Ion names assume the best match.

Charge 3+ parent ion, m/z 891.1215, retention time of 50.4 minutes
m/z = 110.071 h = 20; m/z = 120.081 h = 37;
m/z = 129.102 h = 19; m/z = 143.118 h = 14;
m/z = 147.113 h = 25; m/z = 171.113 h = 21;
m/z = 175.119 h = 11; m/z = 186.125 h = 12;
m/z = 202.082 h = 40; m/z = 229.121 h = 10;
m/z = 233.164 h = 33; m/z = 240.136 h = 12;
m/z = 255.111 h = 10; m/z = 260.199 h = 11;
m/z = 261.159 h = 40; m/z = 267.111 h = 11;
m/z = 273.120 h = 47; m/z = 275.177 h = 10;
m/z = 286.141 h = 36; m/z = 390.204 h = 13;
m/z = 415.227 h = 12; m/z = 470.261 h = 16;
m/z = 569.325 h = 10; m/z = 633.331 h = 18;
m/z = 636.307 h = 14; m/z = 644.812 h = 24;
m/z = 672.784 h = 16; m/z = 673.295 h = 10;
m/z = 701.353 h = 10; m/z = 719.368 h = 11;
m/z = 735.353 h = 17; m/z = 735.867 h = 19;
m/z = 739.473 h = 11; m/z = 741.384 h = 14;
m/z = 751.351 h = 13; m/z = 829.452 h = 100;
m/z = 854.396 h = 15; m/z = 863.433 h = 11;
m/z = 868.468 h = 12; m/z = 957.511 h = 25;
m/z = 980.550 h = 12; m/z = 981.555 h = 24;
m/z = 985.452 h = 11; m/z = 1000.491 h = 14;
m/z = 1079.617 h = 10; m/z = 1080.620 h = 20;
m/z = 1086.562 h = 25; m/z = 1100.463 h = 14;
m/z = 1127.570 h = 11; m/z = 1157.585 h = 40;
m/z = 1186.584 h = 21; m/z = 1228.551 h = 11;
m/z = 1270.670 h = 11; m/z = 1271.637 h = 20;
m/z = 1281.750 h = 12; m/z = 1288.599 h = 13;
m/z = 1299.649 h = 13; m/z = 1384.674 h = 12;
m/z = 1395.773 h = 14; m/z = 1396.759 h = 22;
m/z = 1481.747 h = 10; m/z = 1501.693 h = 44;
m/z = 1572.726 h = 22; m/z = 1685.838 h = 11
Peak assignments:
y1 175.119
y6 633.331
y8 829.452
y8++ 415.227
y9 957.511
y10 1086.562
y11 1157.585
y12 1270.670
b11++ 644.812
b12++ 701.353
b20++ 1127.570
y14-NH3 1481.747
y14-NH3++ 741.384
b2-NH3 240.136
b2-H2O++ 120.081
b12-NH3 1384.674
Best candidate: QKEVNENFAIDLIAEQPVSQVGSR
P(correct): 0.90
Modified residues: none
Precursor error: -7.0 ppm
Bond coverage: 9 of 23
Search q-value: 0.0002
Organism: Bos taurus
Precursor neutral mass: 2670.343 Da
Order not fixed by the main ion series: Q1-D11, P17-V18, S19-Q20, V21-S23

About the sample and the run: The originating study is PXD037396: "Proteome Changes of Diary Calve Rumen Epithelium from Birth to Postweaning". Organism of origin: Bos taurus. Conditions of this sample: strain: Holstein; material: rumen epithelium. Protease: trypsin. Precursors were fragmented using HCD; instrument: Q Exactive HF.